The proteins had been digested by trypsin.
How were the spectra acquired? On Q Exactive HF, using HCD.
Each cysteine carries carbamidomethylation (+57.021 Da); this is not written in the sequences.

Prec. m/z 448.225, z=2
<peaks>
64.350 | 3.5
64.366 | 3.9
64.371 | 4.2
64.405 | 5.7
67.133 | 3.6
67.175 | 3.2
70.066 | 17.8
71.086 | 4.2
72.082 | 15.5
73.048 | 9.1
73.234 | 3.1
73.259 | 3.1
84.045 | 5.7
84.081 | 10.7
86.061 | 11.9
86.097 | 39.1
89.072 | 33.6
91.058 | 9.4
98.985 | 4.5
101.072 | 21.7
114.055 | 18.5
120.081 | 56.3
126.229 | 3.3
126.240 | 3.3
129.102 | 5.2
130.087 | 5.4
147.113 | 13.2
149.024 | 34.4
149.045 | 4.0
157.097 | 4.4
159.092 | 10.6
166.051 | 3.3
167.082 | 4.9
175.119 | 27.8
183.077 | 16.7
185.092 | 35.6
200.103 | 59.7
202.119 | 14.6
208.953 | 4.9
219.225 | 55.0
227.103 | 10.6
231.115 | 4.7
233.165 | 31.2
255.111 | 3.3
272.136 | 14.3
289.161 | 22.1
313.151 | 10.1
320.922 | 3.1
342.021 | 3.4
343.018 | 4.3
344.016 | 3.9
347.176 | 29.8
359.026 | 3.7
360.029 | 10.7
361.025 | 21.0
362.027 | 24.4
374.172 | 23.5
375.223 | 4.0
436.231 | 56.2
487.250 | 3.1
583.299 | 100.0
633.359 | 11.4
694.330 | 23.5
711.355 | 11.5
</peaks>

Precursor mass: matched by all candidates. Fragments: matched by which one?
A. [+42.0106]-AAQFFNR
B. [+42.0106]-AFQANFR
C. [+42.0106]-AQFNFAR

Candidate A. Count the b and y ions that match: 8 for A, 3 for B and 2 for C.

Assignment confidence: near certain, 99%
Matched peaks:
m/z 175.119: y1
m/z 289.161: y2
m/z 436.231: y3
m/z 583.299: y4
m/z 711.355: y5
m/z 114.055: b1
m/z 185.092: b2
m/z 313.151: b3
m/z 272.136: y2-NH3
m/z 694.330: y5-NH3
m/z 167.082: b2-H2O
m/z 86.061: a1
m/z 157.097: a2
m/z 84.045: Imm-Q-NH3
m/z 101.072: Imm-Q
m/z 120.081: Imm-F